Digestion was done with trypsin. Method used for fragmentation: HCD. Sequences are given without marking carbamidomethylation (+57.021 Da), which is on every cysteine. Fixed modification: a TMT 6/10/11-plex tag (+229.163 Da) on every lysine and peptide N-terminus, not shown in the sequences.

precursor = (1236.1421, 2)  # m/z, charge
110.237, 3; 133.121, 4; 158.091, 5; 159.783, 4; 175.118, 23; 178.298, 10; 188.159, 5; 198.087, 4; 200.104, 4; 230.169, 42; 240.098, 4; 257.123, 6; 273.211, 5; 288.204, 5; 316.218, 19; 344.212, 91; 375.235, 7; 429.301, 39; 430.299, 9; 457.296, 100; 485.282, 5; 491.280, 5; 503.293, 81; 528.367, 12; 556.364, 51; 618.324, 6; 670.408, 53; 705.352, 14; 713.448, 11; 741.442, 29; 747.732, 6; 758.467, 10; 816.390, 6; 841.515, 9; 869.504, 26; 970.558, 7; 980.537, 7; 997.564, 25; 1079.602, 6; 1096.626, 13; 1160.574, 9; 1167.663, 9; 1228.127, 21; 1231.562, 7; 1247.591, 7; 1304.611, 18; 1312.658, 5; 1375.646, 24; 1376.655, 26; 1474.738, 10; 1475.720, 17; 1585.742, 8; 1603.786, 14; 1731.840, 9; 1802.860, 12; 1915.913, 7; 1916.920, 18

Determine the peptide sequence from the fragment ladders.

Precursor m/z 1236.1421 at 2+ works out to 2470.270 Da neutral mass.

From a start of water plus a proton (19.018), the y ions read from the C-terminal end:
y1 175.118: +156.100 = R
y2 288.204: +113.086 = L/I
y3 375.235: +87.031 = S
y4 503.293: +128.058 = Q
y5 618.324: +115.031 = D
y6 705.352: +87.028 = S
y(n) 1160.574: +455.222 = an unresolved gap
y(n) 1247.591: +87.017 = S
y(n) 1304.611: +57.020 = G
y(n) 1375.646: +71.035 = A
y(n) 1915.913: +540.267 = an unresolved gap
Step from the last y ion to MH+: 555.36 = an unresolved gap

b series, read from the N-terminus, beginning at a proton (1.007):
b1 344.212: +343.205 = N with the terminal +229.16
b2 457.296: +113.084 = L/I
b3 556.364: +99.068 = V
b4 670.408: +114.044 = N
b5 741.442: +71.034 = A
b6 869.504: +128.062 = Q
b7 997.564: +128.060 = Q
b8 1096.626: +99.062 = V
b9 1167.663: +71.037 = A

The steps fix NLVNAQQVAGS[gap 455.222]SDQSLR, where a mass stands for residues that they leave open. Leu and Ile weigh the same, so both are written L.

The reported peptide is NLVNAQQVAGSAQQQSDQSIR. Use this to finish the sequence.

The gap of 455.222 is AQQQ, calculated 455.213.
Whole peptide: calculated 2470.273 Da, measured 2470.270.

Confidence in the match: 0.99
Explained peaks:
| m/z | ion |
|---|---|
| 158.091 | y1-17 |
| 175.118 | y1 |
| 200.104 | int. AQ |
| 230.169 | intact tag |
| 257.123 | int. QQ |
| 288.204 | y2 |
| 316.218 | a1 |
| 344.212 | b1 |
| 375.235 | y3 |
| 429.301 | a2 |
| 457.296 | b2 |
| 485.282 | y4-18 |
| 503.293 | y4 |
| 528.367 | a3 |
| 556.364 | b3 |
| 618.324 | y5 |
| 670.408 | b4 |
| 705.352 | y6 |
| 713.448 | a5 |
| 741.442 | b5 |
| 816.390 | y7-17 |
| 869.504 | b6 |
| 980.537 | b7-17 |
| 997.564 | b7 |
| 1079.602 | b8-17 |
| 1096.626 | b8 |
| 1160.574 | y10 |
| 1167.663 | b9 |
| 1247.591 | y11 |
| 1304.611 | y12 |
| 1375.646 | y13 |
| 1376.655 | y13 iso1 |
| 1474.738 | y14 |
| 1585.742 | y15-17 |
| 1915.913 | y18 |